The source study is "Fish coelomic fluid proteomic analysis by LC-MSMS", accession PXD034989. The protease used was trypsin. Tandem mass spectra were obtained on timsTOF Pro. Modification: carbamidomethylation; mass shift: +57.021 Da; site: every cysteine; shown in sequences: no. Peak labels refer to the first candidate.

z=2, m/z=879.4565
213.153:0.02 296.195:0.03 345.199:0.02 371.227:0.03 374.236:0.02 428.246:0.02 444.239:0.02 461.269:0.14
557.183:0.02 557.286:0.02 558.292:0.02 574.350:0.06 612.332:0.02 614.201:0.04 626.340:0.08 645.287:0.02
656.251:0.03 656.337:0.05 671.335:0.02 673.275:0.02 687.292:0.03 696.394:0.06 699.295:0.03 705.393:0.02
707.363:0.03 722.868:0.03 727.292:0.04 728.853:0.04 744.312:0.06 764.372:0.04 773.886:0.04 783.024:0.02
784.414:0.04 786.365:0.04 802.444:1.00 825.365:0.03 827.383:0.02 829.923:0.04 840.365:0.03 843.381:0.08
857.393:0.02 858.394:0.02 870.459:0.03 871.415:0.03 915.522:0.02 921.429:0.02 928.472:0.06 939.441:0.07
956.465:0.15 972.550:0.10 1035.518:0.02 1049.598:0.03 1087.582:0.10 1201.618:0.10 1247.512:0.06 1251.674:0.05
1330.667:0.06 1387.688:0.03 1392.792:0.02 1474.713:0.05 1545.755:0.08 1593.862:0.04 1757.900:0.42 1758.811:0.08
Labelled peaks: 374.236: y_3; 461.269: y_4; 574.350: y_5; 705.393: y_6; 802.444: y_7; 915.522: y_8; 972.550: y_9; 1087.582: y_10; 1201.618: y_11; 1330.667: y_12; 1387.688: y_13; 1474.713: y_14; 1545.755: y_15; 829.923: y_16^2; 371.227: b_4; 428.246: b_5; 557.286: b_6; 671.335: b_7; 786.365: b_8; 843.381: b_9; 956.465: b_10; 444.239: y_4-NH3; 728.853: y_14-H2O^2; 764.372: y_15-H2O^2; 825.365: b_9-H2O; 939.441: b_10-NH3; 1035.518: b_11-H2O; 928.472: a_10; 870.459: prec-H2O^2; 1757.900: prec; 656.337: PMISNI internal
Proposed peptide: VLASGENDGIPMISNIK
Assignment confidence: confident, 99%
Alternatives: none
PTMs: none; Chemical formula: C75H128N20O26S; Bonds covered: 14 of 16; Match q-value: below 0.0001; Protein: Phosphatidylcholine-sterol acyltransferase (lcat, A0A8D0DI92); Position in protein: 245-261; Measured neutral mass: 1756.898 Da; Order not shown by the fragments: N15-K17